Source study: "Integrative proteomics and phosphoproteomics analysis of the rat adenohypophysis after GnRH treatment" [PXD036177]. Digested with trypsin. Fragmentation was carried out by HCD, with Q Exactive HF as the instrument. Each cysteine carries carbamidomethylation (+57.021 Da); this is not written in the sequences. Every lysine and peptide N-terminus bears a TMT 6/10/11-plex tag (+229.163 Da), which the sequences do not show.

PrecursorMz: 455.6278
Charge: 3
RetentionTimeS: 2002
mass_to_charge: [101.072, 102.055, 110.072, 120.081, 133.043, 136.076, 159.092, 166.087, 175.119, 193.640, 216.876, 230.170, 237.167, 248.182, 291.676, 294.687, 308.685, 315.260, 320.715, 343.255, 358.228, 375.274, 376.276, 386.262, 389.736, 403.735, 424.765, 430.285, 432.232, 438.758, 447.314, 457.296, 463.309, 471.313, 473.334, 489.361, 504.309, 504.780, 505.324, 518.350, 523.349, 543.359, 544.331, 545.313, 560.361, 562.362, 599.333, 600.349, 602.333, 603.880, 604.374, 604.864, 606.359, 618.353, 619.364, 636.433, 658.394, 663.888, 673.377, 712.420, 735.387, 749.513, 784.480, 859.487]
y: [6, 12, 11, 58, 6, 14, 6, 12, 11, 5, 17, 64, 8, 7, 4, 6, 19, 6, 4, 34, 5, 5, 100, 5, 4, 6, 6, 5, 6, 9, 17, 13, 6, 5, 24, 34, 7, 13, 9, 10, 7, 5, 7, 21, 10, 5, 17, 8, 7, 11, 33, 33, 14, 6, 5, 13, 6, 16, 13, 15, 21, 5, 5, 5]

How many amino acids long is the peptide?
It contains 7 residues.

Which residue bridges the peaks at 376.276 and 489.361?
The gap amounts to 113.085; the matching residue is leucine or isoleucine (L/I) at residue mass 113.084.

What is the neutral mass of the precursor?
1363.862 Da, the result of (m/z minus 1.00728) times 3.

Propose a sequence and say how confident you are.
RTELFLK
Match confidence: 99%

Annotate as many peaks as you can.
102.055 → Imm-E
120.081 → Imm-F
193.640 → b1^2+
230.170 → intact tag
308.685 → b3^2+
376.276 → y1
438.758 → b5^2+
489.361 → y2
599.333 → b3-NH3
636.433 → y3
712.420 → b4-NH3
749.513 → y4
859.487 → b5-NH3

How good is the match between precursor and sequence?
The calculated m/z comes out at 455.6270, for an error of +1.6 ppm.

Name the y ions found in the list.
y1, y2, y3 and y4.